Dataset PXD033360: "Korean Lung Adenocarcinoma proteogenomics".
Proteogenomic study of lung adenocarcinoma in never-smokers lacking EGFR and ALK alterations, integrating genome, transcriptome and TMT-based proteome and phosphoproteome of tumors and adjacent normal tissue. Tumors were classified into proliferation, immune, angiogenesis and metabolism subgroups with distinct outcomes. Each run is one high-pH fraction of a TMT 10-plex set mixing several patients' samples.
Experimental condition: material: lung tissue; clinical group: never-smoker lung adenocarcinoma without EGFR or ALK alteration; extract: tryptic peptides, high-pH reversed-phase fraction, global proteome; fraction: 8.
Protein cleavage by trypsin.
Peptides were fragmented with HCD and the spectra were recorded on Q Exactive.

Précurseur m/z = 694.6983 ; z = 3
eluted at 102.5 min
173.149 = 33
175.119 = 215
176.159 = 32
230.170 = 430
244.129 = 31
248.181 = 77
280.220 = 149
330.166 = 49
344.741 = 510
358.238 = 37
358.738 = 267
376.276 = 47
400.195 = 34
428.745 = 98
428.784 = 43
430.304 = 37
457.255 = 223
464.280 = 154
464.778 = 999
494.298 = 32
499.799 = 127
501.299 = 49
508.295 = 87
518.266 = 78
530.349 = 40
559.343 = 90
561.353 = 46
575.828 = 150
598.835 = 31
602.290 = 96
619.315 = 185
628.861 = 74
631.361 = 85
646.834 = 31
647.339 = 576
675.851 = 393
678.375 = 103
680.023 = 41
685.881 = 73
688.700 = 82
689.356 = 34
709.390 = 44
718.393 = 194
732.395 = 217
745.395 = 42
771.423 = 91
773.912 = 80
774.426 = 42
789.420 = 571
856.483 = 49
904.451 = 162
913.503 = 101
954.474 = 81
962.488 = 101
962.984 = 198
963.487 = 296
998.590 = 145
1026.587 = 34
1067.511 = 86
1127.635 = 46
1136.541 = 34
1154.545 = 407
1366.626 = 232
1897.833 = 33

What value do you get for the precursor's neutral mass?
Multiplying (m/z − 1.00728) by 3 gives a neutral mass of 2081.073 Da.

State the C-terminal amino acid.
Arginine, i.e. R.

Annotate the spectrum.
y1 +R (175.119), y4 +TNQ (518.266), y5 +T (619.315), y6 +I (732.395), y7 +G (789.420), y8 +D (904.451), y9 +Y (1067.511), y10 +S (1154.545), y12 +PD (1366.626), b2 2+ +[TMT6plex]-K[TMT6plex]E (358.738), b4 2+ +PD (464.778), b5 2+ +S (508.295), b7 2+ +YD (647.339), b8 2+ +G (675.851), y3-NH3 (400.195), y5-NH3 (602.290), y10-H2O (1136.541), b10-H2O 2+ (773.912), precursor-H2O 3+ (688.700), whole tag (230.170)

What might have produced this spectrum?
{"[TMT6plex]-K[TMT6plex]EPDSYDGITTNQR": "99%"}

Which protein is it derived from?
Purine nucleoside phosphorylase LACC1 (LACC1, Q8IV20), residues 260 to 273.